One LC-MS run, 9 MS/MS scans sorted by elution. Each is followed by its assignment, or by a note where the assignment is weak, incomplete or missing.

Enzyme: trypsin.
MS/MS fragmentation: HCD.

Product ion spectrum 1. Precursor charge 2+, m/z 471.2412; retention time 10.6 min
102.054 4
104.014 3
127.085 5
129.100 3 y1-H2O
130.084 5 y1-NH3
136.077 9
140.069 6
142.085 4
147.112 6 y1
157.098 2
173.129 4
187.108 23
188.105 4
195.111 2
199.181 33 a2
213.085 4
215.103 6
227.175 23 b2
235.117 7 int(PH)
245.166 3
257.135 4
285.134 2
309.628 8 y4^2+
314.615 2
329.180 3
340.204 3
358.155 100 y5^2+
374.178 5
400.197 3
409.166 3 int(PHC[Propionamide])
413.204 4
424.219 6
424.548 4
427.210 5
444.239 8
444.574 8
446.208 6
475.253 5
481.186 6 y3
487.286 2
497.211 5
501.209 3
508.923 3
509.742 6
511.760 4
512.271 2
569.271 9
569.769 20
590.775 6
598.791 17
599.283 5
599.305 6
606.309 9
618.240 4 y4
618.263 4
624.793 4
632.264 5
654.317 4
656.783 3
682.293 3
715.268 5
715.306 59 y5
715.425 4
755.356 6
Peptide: IIPHC[Propionamide]C[Carbamidomethyl]K (prob. 85%)
Intensity explained: 47%
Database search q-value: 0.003

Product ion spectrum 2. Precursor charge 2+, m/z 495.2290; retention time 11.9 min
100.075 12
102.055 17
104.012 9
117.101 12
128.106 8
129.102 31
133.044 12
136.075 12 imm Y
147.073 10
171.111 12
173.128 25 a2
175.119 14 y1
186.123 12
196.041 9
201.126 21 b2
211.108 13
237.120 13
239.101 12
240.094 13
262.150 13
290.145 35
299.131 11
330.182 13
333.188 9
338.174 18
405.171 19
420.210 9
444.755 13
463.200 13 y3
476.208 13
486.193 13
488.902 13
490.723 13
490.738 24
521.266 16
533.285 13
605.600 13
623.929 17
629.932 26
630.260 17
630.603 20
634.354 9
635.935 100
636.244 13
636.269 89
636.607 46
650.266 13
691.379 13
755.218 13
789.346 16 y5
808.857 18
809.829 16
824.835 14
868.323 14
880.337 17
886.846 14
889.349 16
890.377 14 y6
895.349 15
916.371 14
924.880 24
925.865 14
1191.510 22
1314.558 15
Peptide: VTYYC[Propionamide]NR (prob. 40%)

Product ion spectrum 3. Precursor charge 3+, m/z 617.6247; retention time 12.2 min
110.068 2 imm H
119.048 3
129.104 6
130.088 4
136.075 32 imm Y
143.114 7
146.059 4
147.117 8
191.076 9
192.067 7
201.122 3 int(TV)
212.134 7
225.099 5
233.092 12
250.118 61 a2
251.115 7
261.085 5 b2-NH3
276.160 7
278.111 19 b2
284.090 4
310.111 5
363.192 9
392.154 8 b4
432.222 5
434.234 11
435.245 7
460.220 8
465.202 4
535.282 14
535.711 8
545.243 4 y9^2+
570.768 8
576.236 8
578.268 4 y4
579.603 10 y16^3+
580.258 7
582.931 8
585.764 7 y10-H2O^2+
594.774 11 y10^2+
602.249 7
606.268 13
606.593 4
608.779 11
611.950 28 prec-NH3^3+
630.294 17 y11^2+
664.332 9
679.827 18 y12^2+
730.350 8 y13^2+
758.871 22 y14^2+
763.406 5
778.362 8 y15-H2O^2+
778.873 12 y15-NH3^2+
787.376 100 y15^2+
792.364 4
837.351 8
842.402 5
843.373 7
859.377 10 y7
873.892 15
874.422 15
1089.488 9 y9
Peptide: NYGGTVAVTESGHTC[Carbamidomethyl]QR[Methyl] (prob. 80%); NYGGTVAVTE[Methyl]SGHTC[Carbamidomethyl]QR (prob. 5%)

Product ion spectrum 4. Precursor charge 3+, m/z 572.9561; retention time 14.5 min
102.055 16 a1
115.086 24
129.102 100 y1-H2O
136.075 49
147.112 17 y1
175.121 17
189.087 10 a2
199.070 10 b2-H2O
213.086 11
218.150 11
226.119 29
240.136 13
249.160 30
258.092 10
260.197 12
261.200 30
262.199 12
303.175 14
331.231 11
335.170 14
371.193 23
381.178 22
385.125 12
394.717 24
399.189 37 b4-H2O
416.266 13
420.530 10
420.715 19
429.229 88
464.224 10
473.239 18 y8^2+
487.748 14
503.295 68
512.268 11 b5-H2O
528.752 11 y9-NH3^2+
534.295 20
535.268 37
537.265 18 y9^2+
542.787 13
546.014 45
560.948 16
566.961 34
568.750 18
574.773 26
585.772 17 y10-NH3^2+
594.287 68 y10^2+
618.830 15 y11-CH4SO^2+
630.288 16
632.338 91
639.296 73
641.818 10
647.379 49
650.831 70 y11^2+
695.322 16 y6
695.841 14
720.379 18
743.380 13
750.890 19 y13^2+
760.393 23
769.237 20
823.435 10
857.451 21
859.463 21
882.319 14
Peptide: ESSLLNQHIC[Propionamide]AVM[Oxidation]GK (prob. 70%)

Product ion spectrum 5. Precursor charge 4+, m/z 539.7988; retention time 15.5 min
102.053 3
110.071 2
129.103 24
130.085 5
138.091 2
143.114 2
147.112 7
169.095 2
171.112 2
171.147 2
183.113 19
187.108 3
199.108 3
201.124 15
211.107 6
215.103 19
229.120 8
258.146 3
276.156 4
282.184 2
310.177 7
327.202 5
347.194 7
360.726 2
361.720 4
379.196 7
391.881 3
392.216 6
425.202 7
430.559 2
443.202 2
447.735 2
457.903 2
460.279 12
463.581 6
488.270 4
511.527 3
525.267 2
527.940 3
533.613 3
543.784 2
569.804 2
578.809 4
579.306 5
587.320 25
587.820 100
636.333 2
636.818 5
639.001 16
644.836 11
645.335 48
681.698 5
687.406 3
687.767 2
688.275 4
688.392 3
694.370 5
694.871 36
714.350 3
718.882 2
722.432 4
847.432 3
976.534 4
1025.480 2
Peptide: unidentified

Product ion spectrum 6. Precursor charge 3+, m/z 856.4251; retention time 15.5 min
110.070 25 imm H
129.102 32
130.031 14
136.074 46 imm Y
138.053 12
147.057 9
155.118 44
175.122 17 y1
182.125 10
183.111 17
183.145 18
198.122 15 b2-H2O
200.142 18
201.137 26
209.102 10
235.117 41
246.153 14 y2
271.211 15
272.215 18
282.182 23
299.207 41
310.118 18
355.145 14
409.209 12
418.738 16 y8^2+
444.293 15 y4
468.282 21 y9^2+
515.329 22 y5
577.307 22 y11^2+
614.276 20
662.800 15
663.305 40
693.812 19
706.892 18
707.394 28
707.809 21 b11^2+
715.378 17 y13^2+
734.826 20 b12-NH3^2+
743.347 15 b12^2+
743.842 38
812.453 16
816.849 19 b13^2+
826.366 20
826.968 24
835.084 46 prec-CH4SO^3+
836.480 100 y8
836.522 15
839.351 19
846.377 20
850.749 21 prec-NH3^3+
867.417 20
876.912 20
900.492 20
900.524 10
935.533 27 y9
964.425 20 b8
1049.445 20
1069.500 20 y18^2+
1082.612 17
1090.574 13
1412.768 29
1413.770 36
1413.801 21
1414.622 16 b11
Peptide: KSVDNYQEC[Propionamide]YLAM[Oxidation]VPSHAVVAR (prob. 90%)
Intensity explained: 38%
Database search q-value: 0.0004

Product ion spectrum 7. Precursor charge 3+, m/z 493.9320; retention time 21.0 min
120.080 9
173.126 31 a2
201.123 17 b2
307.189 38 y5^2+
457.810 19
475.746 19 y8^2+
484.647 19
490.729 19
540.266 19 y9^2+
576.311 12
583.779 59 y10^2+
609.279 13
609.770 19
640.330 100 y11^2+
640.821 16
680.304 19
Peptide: SLLSELSDPVELR with a sodium ion in place of a proton (+21.982 Da); the site is not settled (prob. 40%)

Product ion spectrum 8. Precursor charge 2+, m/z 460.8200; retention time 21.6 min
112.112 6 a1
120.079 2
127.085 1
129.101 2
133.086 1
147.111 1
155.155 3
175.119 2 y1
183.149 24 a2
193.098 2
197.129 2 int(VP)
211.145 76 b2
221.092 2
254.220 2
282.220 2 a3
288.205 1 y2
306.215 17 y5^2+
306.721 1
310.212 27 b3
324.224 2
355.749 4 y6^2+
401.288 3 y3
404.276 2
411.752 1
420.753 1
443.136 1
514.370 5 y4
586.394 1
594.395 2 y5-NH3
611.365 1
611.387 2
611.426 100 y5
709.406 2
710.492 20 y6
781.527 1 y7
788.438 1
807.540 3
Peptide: [Delta:H(2)C(2)]-LAVPIILR (prob. 80%)

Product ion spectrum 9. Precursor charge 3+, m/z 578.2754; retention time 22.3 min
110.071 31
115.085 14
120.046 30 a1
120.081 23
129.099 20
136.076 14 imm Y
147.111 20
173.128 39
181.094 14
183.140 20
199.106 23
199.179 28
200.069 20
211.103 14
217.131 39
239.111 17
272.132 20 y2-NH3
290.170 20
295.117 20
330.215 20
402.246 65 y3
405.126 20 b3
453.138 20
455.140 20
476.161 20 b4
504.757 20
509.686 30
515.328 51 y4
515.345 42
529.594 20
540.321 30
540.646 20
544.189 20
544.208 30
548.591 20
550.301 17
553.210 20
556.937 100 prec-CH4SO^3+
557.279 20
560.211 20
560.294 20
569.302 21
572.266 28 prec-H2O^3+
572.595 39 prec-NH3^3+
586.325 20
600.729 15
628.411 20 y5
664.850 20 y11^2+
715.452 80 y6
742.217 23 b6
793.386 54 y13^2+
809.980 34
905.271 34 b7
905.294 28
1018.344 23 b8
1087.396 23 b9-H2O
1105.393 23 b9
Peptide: M[Oxidation]PC[Carbamidomethyl]AEDYLSLILNR, carrying a sodium ion in place of a proton (+21.982 Da) at an undetermined site (prob. 90%)